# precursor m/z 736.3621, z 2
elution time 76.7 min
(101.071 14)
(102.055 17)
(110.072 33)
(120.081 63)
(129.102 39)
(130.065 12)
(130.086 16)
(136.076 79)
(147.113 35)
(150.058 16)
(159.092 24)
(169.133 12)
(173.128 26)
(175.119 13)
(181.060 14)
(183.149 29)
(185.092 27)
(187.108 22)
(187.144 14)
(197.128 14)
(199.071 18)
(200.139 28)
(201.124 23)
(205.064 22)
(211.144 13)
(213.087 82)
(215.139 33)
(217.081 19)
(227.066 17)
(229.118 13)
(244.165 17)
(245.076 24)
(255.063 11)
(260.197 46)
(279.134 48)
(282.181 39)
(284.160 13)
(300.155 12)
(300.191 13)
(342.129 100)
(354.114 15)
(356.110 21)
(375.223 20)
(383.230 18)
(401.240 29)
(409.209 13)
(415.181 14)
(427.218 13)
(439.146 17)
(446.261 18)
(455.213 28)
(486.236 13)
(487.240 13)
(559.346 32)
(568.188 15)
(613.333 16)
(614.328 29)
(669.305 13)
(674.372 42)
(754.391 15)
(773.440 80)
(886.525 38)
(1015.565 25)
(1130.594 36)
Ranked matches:
1. EDPDEIVDLADLK: high, 99%
Chemical formula: C63H102N14O26; Calculated mass: 1470.7090 Da; Matched intensity: 44%; Backbone bonds with an ion: 11 of 12; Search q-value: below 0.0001; Order taken from the database: E1-D2
Peak annotations: a1 = 102.055 | y1-H2O = 129.102 | y1-NH3 = 130.086 | y1 = 147.113 | a2 = 217.081 | b2-H2O = 227.066 | b2 = 245.076 | y2 = 260.197 | DLA internal = 300.155 | b3 = 342.129 | y3 = 375.223 | DLAD internal = 415.181 | b4-H2O = 439.146 | y4 = 446.261 | PDEI internal = 455.213 | y5 = 559.346 | b5-H2O = 568.188 | y11(2+) = 614.328 | PDEIVD internal = 669.305 | y6 = 674.372 | y7 = 773.440 | y8 = 886.525 | y9 = 1015.565 | y10 = 1130.594

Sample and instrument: The sample analysed here came from Drosophila melanogaster. Proteolysis was carried out with trypsin. Fragmentation: HCD; instrument: Q Exactive.